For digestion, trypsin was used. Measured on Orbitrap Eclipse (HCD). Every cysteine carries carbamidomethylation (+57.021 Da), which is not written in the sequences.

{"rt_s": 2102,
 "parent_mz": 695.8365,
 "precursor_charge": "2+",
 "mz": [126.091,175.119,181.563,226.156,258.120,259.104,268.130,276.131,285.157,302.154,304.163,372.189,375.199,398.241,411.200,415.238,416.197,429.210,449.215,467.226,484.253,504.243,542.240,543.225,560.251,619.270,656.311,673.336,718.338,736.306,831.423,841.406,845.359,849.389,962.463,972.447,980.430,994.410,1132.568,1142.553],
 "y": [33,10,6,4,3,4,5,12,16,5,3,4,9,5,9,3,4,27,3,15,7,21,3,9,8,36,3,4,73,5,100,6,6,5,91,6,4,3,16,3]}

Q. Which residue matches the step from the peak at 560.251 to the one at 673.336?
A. The residue matching the gap of 113.085 is leucine or isoleucine (L/I), residue mass 113.084.

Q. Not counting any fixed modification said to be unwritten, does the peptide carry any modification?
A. Yes. What should be reported: acetylation on K4.

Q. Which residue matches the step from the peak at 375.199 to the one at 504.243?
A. That is a gap of 129.044, so it matches glutamate (E) (residue mass 129.043).

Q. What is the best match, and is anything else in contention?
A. GSNK[Acetyl]MIVDEAER [99%]

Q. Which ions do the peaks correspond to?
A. 126.091 (imm(K(ac)-NH3)); 175.119 (y1); 259.104 (b3); 285.157 (int NK[Acetyl]); 302.154 (int K[Acetyl]M); 304.163 (y2); 372.189 (int SNK[Acetyl]); 375.199 (y3); 411.200 (b4-H2O); 415.238 (int K[Acetyl]MI); 416.197 (int NK[Acetyl]M); 429.210 (b4); 504.243 (y4); 542.240 (b5-H2O); 543.225 (b5-NH3); 560.251 (b5); 619.270 (y5); 656.311 (b6-NH3); 673.336 (b6); 718.338 (y6); 831.423 (y7); 962.463 (y8); 1132.568 (y9)

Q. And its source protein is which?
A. T-complex protein 1 subunit epsilon (CCT5, P40413), residues 410 to 421.

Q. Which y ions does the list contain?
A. y1, y2, y3, y4, y5, y6, y7, y8 and y9.